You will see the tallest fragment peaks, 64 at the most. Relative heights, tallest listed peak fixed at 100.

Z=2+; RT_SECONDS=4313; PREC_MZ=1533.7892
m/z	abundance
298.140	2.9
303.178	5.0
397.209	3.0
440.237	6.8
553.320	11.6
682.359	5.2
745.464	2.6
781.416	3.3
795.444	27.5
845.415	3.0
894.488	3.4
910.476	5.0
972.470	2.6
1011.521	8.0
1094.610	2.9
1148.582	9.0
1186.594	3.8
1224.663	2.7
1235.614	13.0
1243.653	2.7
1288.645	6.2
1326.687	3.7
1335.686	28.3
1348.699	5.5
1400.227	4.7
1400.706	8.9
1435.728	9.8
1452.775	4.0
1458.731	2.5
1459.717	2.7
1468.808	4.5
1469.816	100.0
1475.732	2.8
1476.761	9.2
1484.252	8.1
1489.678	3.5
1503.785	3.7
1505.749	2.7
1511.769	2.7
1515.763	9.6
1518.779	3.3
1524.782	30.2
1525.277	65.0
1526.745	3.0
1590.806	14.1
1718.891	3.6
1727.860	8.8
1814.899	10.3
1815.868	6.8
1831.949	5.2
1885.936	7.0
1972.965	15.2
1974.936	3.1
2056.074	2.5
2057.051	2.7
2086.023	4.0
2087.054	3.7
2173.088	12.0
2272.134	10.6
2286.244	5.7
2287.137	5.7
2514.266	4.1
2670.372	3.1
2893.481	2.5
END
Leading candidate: VPAEPSSLLSLSASHNQLSHTDLELHQR - very high, 99%
Modifications: none | Elemental formula: C131H212N40O45 | Bonds covered: 24 of 27 | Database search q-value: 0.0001 | From protein: DISP complex protein LRCH3 (LRCH3, Q96II8) | Protein's organism: Homo sapiens | Order not fixed by the main ion series: P5-S6, S7-L8, Q27-R28
Matched peaks: prec-NH3^2 1525.277, prec-H2O^2 1524.782, y24^2 1335.686, y6 795.444, y17 1972.965, b16 1590.806, y10 1235.614, y19 2173.088, y4 553.320, b22 2272.134, y15 1814.899, y26^2 1435.728, b15 1476.761, y9 1148.582, y14 1727.860, y27^2 1484.252, y8 1011.521, y16 1885.936, y3 440.237, y11 1348.699, y5 682.359, b18 1831.949, y2 303.178, y7 910.476, y25^2 1400.227, b24 2514.266, y18 2086.023, y24-H2O^2 1326.687, b17 1718.891, b9 894.488, b8 781.416, y24 2670.372, b4 397.209, b11 1094.610, internal PAE 298.140, y27-NH3^2 1475.732, y12-NH3 1459.717, y22^2 1243.653, b15-H2O 1458.731, b20 2056.074

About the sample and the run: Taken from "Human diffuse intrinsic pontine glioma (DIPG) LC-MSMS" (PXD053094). The sample was obtained from Homo sapiens. Sample conditions: material: anti-Flag immunoprecipitate from whole-cell lysate; extract: Flag affinity pull-down, SDS-PAGE gel bands. Cleaved with trypsin. Fragment spectra were generated by HCD and measured on Q Exactive HF.